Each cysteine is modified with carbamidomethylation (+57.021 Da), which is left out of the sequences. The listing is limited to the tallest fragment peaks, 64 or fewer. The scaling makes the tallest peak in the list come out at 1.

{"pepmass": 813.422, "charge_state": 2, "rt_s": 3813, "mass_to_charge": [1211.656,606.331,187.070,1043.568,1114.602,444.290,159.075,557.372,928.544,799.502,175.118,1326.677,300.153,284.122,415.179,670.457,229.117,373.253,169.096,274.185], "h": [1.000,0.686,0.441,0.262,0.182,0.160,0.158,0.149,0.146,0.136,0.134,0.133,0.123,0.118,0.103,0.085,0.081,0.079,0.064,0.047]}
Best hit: GELDPADEELLAVVR - 0.99
Formula: C70H116N18O26
Explained intensity: 100%
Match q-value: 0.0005
Measured neutral mass: 1624.829 Da
Stretches of unproven order: G1-E2
Explained peaks: 159.08 a2; 169.10 PA internal; 175.12 y1; 187.07 b2; 229.12 LD internal; 274.19 y2; 284.12 DPA internal; 300.15 b3; 373.25 y3; 415.18 b4; 444.29 y4; 557.37 y5; 606.33 y11^2; 670.46 y6; 799.50 y7; 928.54 y8; 1043.57 y9; 1114.60 y10; 1211.66 y11; 1326.68 y12

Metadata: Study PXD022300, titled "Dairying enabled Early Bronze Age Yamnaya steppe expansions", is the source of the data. The sample: organism: Homo sapiens; material: dental calculus (ancient). Cleavage enzyme: trypsin. The experiment used Q Exactive HF as its mass spectrometer.